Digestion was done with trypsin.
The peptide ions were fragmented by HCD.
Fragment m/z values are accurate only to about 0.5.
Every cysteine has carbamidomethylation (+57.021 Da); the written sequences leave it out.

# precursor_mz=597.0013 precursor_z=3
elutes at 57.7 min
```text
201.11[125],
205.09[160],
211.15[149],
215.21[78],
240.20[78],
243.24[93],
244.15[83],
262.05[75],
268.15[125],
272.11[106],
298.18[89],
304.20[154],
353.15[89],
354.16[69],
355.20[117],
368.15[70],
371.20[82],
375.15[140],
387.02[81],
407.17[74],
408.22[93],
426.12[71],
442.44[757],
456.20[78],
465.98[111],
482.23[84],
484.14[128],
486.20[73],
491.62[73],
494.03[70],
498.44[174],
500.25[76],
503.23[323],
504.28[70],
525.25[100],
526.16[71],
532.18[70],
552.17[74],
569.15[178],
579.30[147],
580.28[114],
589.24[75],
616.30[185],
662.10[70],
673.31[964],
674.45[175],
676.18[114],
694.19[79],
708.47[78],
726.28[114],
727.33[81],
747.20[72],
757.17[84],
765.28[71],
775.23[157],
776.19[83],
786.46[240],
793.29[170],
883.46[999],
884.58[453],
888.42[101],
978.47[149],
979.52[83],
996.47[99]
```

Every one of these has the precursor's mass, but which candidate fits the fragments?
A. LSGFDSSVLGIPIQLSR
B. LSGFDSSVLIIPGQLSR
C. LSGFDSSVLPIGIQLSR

C, which is LSGFDSSVLPIGIQLSR. Matched b and y ions by option: 11 for A, 10 for B and 13 for C.

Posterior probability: 0.99
Peak annotations: 201.11 = b2, 262.05 = y2, 375.15 = y3, 442.44 = y8^2+, 486.20 = y4-NH3, 503.23 = y4, 504.28 = y4 isotope, 589.24 = b6-H2O, 616.30 = y5, 673.31 = y6, 674.45 = y6 isotope, 676.18 = b7-H2O, 694.19 = b7, 786.46 = y7, 793.29 = b8, 883.46 = y8, 884.58 = y8 isotope, 888.42 = b9-H2O, 996.47 = y9